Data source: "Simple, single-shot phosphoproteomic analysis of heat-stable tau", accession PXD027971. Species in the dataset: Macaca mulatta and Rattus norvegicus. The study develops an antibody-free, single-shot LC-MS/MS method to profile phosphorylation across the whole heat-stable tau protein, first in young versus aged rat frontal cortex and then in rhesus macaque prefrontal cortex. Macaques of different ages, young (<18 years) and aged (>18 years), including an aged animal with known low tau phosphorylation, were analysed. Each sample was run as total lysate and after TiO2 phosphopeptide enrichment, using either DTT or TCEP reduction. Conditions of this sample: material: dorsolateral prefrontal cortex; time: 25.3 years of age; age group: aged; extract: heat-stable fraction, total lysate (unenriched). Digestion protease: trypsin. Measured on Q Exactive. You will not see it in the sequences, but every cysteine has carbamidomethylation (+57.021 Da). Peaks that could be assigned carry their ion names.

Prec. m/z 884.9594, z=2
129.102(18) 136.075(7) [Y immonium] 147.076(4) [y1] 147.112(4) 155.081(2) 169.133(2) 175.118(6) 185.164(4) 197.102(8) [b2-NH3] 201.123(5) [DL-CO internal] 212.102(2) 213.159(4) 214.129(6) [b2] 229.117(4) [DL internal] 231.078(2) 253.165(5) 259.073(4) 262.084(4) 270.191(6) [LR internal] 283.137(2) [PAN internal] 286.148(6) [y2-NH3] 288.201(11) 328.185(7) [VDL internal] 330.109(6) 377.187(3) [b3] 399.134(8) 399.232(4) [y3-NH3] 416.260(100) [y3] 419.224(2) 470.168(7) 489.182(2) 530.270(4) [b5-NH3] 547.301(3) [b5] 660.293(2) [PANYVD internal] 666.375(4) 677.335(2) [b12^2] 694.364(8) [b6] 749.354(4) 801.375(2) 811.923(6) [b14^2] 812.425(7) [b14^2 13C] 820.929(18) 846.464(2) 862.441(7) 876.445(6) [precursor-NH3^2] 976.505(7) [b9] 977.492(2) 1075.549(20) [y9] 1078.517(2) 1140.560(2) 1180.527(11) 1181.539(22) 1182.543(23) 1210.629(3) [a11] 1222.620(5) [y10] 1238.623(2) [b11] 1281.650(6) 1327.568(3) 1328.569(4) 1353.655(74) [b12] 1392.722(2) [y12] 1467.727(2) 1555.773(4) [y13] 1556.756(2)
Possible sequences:
1. GRYGLFPANYVDLRQ, 0.99
Mods: none | Theoretical neutral mass: 1767.9057 Da | Precursor error: -0.8 ppm | Explained intensity: 61% | Cleavages seen: 8 of 14 | From protein: Src substrate cortactin (CTTN, A0A1D5RDP4) | Protein positions: 552-566 | Order taken from the database: G1-R2, G4-L5, P7-N9, Y10-V11, L13-R14